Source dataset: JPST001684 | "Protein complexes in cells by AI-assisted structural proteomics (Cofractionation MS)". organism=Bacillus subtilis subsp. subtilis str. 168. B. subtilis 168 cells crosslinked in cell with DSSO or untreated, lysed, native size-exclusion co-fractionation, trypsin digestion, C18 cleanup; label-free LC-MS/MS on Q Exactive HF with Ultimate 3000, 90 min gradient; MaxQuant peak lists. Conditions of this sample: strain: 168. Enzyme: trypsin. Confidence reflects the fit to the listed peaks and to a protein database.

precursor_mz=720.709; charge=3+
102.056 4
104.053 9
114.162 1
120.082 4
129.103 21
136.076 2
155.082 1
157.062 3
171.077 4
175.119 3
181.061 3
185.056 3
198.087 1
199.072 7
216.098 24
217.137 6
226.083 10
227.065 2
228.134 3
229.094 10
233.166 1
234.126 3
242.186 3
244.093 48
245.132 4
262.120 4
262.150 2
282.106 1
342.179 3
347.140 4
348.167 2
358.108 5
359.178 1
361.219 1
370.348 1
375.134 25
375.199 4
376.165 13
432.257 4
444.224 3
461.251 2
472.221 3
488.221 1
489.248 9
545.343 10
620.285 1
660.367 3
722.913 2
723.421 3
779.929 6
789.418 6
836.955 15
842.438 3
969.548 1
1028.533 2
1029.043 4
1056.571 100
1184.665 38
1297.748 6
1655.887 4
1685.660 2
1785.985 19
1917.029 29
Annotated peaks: 102.06 (Imm-E) | 104.05 (Imm-M) | 120.08 (Imm-F) | 155.08 (int PG) | 175.12 (y1) | 216.10 (a2) | 217.14 (int MI-CO) | 226.08 (b2-H2O) | 227.07 (b2-NH3) | 228.13 (int IN) | 229.09 (int NN) | 234.13 (int NF-CO) | 242.19 (int IK) | 244.09 (b2) | 245.13 (int MI) | 262.12 (int NF) | 262.15 (y2) | 342.18 (int INN) | 347.14 (a3) | 358.11 (b3-NH3) | 359.18 (int MIN) | 361.22 (y3) | 375.13 (b3) | 376.17 (int NNF) | 432.26 (y4) | 488.22 (b4) | 489.25 (int INNF) | 545.34 (y5) | 660.37 (y6) | 722.91 (y13²⁺) | 723.42 (y13²⁺ iso1) | 779.93 (y14²⁺) | 789.42 (y7) | 836.96 (y15²⁺) | 1056.57 (y10) | 1184.67 (y11) | 1297.75 (y12) | 1655.89 (y15-NH3) | 1785.99 (y16) | 1917.03 (y17)
Proposed peptide: NEMINNFIKPGLEDLAVSR - high, 99%
Chemical formula: C94H154N26O30S
Matched intensity: 86%
Bonds covered: 15 of 18
From protein: Methionine--tRNA ligase (metG, P37465)
Residues: 202-220
Protein's organism: Bacillus subtilis
Measured neutral mass: 2159.105 Da